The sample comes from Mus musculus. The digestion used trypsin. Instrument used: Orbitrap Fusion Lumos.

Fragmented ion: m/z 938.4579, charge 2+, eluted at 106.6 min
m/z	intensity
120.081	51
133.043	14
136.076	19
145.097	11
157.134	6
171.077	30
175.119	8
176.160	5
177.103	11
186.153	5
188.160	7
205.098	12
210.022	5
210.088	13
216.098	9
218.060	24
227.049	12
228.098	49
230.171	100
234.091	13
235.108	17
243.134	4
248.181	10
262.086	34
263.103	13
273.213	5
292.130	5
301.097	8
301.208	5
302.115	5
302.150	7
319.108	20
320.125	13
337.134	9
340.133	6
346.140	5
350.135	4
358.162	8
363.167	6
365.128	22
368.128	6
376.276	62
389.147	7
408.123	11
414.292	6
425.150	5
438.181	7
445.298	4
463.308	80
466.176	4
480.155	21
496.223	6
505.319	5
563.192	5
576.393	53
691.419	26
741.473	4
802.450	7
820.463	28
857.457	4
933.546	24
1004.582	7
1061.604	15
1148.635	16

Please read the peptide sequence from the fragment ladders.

The precursor is at m/z 938.4579, its charge is 2+, and its neutral mass is 1874.901 Da.

y ions: C-terminus first, starting mass water plus a proton (19.018):
y1 376.276: +357.258 = K(+229.16)
y2 463.308: +87.032 = S
y3 576.393: +113.085 = L/I
y4 691.419: +115.026 = D
y5 820.463: +129.044 = E
y6 933.546: +113.083 = L/I
y7 1004.582: +71.036 = A
y8 1061.604: +57.022 = G
y9 1148.635: +87.031 = S
Beyond the last y ion, up to the whole peptide (MH+): 727.27 = an open gap

For the b series, read from the N-terminus and start from a proton (1.007):
b2 262.086: +261.079 = a gap consistent with C(+57.02) + T, or M(+15.99) + N
b3 319.108: +57.022 = G
b4 466.176: +147.068 = F

Across the two ladders, b 466.176 to the complement of y 1148.635: 262.10 = a gap consistent with D + F

These singly charged ions give only part of the sequence: [261.079 Da]GF[262.10 Da]SGALEDLSK[TMT6plex]. Leu and Ile weigh the same, so both are written L.

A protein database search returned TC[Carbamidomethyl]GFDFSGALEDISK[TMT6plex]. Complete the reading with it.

261.079: TC[Carbamidomethyl], 261.078 by calculation
262.10: DF, 262.095 by calculation
The whole peptide comes to 1874.892 Da, against 1874.901 measured.

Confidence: very high
Fragment assignments:
  120.081 imm. F
  133.043 imm. C(cam)
  177.103 internal GF-CO
  205.098 internal GF
  216.098 internal SGA
  218.060 internal C[Carbamidomethyl]G
  230.171 intact tag
  234.091 a2
  235.108 internal FS
  243.134 internal LE
  262.086 b2
  263.103 internal FD
  292.130 internal FSG
  301.097 b3-H2O
  319.108 b3
  320.125 internal GFD
  350.135 internal DFS
  358.162 internal LED
  363.167 internal FSGA
  365.128 internal C[Carbamidomethyl]GF
  376.276 y1
  438.181 a4
  445.298 y2-H2O
  463.308 y2
  466.176 b4
  480.155 internal C[Carbamidomethyl]GFD
  563.192 b5-H2O
  576.393 y3
  691.419 y4
  802.450 y5-H2O
  820.463 y5
  933.546 y6
  1004.582 y7
  1061.604 y8
  1148.635 y9